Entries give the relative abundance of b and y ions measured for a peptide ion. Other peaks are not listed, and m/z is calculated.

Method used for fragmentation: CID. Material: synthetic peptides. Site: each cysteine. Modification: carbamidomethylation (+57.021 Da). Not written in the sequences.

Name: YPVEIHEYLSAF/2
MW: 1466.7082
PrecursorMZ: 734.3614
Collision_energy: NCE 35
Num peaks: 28
237.12 9 y2
261.12 10 b2
324.16 11 y3
360.19 7 b3
370.19 3 b6++
434.71 11 b7++
437.24 11 y4
489.23 35 b4
490.25 7 y8++
516.25 23 b8++
572.79 47 b9++
600.30 18 y5
602.32 80 b5
604.30 13 y10++
616.30 49 b10++
651.82 100 b11++
652.83 29 y11++
739.38 5 b6
866.40 17 y7
868.42 32 b7
979.49 9 y8
1031.48 31 b8
1108.53 11 y9
1144.57 71 b9
1207.60 10 y10
1231.60 30 b10
1302.64 14 b11
1304.65 2 y11

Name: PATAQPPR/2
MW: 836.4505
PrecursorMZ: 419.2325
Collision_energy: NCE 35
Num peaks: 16
169.10 32 b2
175.12 26 y1
249.15 20 y4++
270.14 17 b3
272.17 21 y2
335.19 11 y6++
341.18 63 b4
369.22 82 y3
370.71 34 y7++
469.24 47 b5
497.28 56 y4
566.29 6 b6
568.32 20 y5
663.35 2 b7
669.37 100 y6
740.40 24 y7

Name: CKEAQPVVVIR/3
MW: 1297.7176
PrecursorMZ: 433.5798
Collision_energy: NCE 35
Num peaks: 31
144.61 1 y2++
145.07 1 b2++
175.12 2 y1
194.14 1 y3++
243.67 5 y4++
245.11 1 b4++
288.20 6 y2
289.13 2 b2
293.21 1 y5++
309.14 45 b5++
341.73 100 y6++
357.67 14 b6++
387.27 20 y3
407.20 66 b7++
418.18 2 b3
441.28 1 y8++
456.73 23 b8++
486.34 78 y4
489.21 3 b4
506.27 5 b9++
562.81 1 b10++
585.41 8 y5
617.27 48 b5
682.46 38 y6
714.32 1 b6
810.52 1 y7
813.39 2 b7
881.56 1 y8
912.46 1 b8
1010.60 1 y9
1011.53 1 b9

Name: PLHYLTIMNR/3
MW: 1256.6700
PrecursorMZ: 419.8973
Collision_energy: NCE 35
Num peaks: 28
145.08 1 y2++
174.61 2 b3++
175.12 23 y1
210.60 7 y3++
211.14 5 b2
256.14 6 b4++
267.15 28 y4++
289.16 33 y2
312.68 76 b5++
317.67 20 y5++
348.20 15 b3
363.20 43 b6++
374.21 7 y6++
420.20 8 y3
455.74 4 y7++
485.26 4 b8++
511.27 35 b4
524.27 4 y8++
533.29 70 y4
542.29 2 b9++
580.82 6 y9++
624.35 27 b5
634.33 100 y5
725.40 36 b6
747.42 2 y6
838.48 6 b7
910.48 1 y7
969.52 1 b8

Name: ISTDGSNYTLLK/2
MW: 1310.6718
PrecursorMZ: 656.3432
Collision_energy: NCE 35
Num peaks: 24
201.12 9 b2
260.20 13 y2
302.17 2 b3
373.28 14 y3
417.20 22 b4
448.25 1 y8++
474.22 29 b5
474.33 29 y4
505.76 2 y9++
556.29 100 y10++
561.25 3 b6
599.80 30 y11++
637.39 14 y5
675.29 2 b7
751.43 20 y6
838.36 29 b8
838.47 29 y7
895.49 69 y8
939.41 4 b9
1010.52 40 y9
1052.49 9 b10
1111.56 76 y10
1165.57 14 b11
1198.59 24 y11

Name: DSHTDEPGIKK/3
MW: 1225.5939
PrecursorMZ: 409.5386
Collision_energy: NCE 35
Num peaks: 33
138.11 1 y2++
147.11 3 y1
170.57 1 b3++
194.65 1 y3++
203.07 3 b2
221.09 1 b4++
223.16 1 y4++
271.69 100 y5++
275.21 2 y2
278.60 1 b5++
336.21 11 y6++
340.13 4 b3
343.12 8 b6++
388.29 12 y3
391.65 17 b7++
393.72 8 y7++
420.16 2 b8++
441.17 4 b4
444.25 13 y8++
445.31 18 y4
476.70 4 b9++
512.77 26 y9++
540.75 6 b10++
542.37 18 y5
556.20 28 b5
556.29 28 y10++
671.41 1 y6
685.24 38 b6
782.30 1 b7
786.44 1 y7
839.32 1 b8
887.48 1 y8
952.40 2 b9

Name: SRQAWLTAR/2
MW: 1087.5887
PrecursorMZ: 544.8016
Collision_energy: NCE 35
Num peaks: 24
175.12 26 y1
222.12 1 b4++
244.14 26 b2
246.16 7 y2
315.16 3 b5++
323.69 1 y5++
347.20 24 y3
359.21 1 y6++
371.70 2 b6++
372.20 9 b3
422.23 6 b7++
423.24 1 y7++
443.24 18 b4
457.75 2 b8++
460.29 44 y4
501.29 9 y8++
629.32 33 b5
646.37 62 y5
717.40 64 y6
742.40 49 b6
843.45 25 b7
845.46 100 y7
914.48 52 b8
1001.56 1 y8

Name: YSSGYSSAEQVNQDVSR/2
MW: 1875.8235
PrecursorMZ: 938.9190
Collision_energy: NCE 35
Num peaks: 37
262.15 1 y2
338.13 1 b3
361.22 10 y3
395.16 2 b4
473.24 1 y8++
476.25 22 y4
558.22 8 b5
573.28 1 y10++
604.30 18 y5
616.80 1 y11++
645.25 3 b6
660.31 2 y12++
718.35 100 y6
732.28 4 b7
741.84 4 y13++
770.36 7 y14++
803.32 6 b8
813.87 26 y15++
817.42 44 y7
857.39 5 y16++
932.36 1 b9
945.47 19 y8
1060.42 11 b10
1074.52 51 y9
1145.55 26 y10
1159.49 28 b11
1232.59 37 y11
1273.53 8 b12
1319.62 49 y12
1401.59 8 b13
1482.68 4 y13
1516.62 5 b14
1539.70 2 y14
1615.69 9 b15
1626.74 1 y15
1702.72 3 b16
1713.77 1 y16

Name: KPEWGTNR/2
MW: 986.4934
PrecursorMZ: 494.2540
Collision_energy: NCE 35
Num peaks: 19
175.12 3 y1
226.15 24 b2
271.14 1 b4++
289.16 2 y2
299.65 1 b5++
317.16 1 y5++
350.18 1 b6++
355.20 8 b3
381.68 1 y6++
390.21 2 y3
430.21 77 y7++
447.23 19 y4
541.28 5 b4
598.30 1 b5
633.31 63 y5
699.35 1 b6
762.35 63 y6
813.39 4 b7
859.41 100 y7

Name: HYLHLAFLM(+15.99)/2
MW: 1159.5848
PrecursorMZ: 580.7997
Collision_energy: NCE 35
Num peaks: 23
166.05 8 y1
276.14 1 b4++
279.14 38 y2
301.13 14 b2
332.68 7 b5++
368.20 24 b6++
374.20 1 y6++
414.21 4 b3
426.21 30 y3
430.74 1 y7++
441.73 100 b7++
497.24 19 y4
498.28 56 b8++
512.27 1 y8++
551.27 13 b4
610.33 10 y5
664.36 28 b5
735.39 55 b6
747.39 7 y6
860.47 21 y7
882.46 57 b7
995.55 53 b8
1023.53 12 y8

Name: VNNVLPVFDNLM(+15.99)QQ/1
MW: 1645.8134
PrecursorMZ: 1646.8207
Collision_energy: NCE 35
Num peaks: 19
535.25 1 y4
540.31 1 b5
637.37 2 b6
649.30 3 y5
736.44 1 b7
764.32 2 y6
883.50 3 b8
911.39 16 y7
998.53 4 b9
1010.46 2 y8
1107.51 100 y9
1112.57 3 b10
1220.60 36 y10
1225.66 11 b11
1319.67 3 y11
1372.69 9 b12
1433.71 11 y12
1500.75 22 b13
1547.75 3 y13

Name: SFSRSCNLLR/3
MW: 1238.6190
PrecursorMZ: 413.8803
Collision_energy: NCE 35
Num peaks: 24
175.12 1 y1
201.15 1 y3++
235.11 16 b2
239.62 1 b4++
258.17 1 y4++
283.14 1 b5++
288.20 7 y2
322.14 1 b3
338.18 1 y5++
363.16 4 b6++
381.70 2 y6++
401.29 5 y3
459.75 3 y7++
476.72 2 b8++
478.24 1 b4
503.27 100 y8++
515.33 5 y4
533.26 1 b9++
565.27 1 b5
576.80 1 y9++
675.36 1 y5
725.30 1 b6
762.39 1 y6
839.35 1 b7